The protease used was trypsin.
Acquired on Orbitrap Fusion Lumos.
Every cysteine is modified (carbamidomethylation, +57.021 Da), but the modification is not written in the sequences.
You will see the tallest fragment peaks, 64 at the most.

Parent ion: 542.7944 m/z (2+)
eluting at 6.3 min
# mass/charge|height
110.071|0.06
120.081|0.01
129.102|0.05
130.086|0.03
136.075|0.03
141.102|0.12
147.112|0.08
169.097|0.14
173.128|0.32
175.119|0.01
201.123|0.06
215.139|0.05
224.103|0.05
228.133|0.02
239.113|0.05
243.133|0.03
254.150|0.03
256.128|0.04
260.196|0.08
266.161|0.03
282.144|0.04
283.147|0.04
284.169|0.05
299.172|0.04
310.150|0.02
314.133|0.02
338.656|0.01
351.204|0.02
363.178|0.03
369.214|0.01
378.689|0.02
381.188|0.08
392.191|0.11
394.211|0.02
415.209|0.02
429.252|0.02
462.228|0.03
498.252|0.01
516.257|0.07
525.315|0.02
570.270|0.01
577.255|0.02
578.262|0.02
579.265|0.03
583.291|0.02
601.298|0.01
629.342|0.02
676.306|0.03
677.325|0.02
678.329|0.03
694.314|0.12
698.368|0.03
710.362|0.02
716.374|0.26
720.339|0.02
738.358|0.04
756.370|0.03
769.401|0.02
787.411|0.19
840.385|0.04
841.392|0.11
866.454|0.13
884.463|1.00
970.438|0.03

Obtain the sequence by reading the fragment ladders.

The precursor ion (m/z 542.7944, charge 2+) has a neutral mass of 1083.574 Da.

The y-ion series, read from the C-terminus, with a start of 19.018 (water plus a proton):
y1 147.112: +128.094 = K
y2 284.169: +137.057 = H
y3 415.209: +131.040 = M
y4 516.257: +101.048 = T
y5 629.342: +113.085 = L/I
y6 716.374: +87.032 = S
y7 787.411: +71.037 = A
y8 884.463: +97.052 = P
How far from the last y ion to MH+? 200.12 = a gap that fits L/I + S, or T + V (order open)

b series from the N-terminal end, starting value H+ (1.007):
b2 201.123: +200.116 = a gap that fits L/I + S, or T + V (order open)
b4 369.214: +168.091 = a gap that fits A + P (order open)

So far the sequence reads [200.116]PASLTMHK, with masses in place of the unread parts. L is written for L/I.

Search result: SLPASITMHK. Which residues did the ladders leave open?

Gap 200.116 -> SL (200.116)
Total: 1083.575 Da calculated, 1083.574 Da from the precursor.

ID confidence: confident, 99%
Ion assignments: 147.112 is y1, 284.169 is y2, 415.209 is y3, 516.257 is y4, 629.342 is y5, 716.374 is y6, 787.411 is y7, 394.211 is y7 2+, 884.463 is y8, 201.123 is b2, 369.214 is b4, 129.102 is y1-H2O, 130.086 is y1-NH3, 266.161 is y2-H2O, 498.252 is y4-H2O, 698.368 is y6-H2O, 769.401 is y7-H2O, 866.454 is y8-H2O, 351.204 is b4-H2O, 173.128 is a2, 141.102 is PA-CO internal, 169.097 is PA internal, 215.139 is IT internal, 256.128 is PAS internal, 601.298 is PASITM internal, 110.071 is Imm-H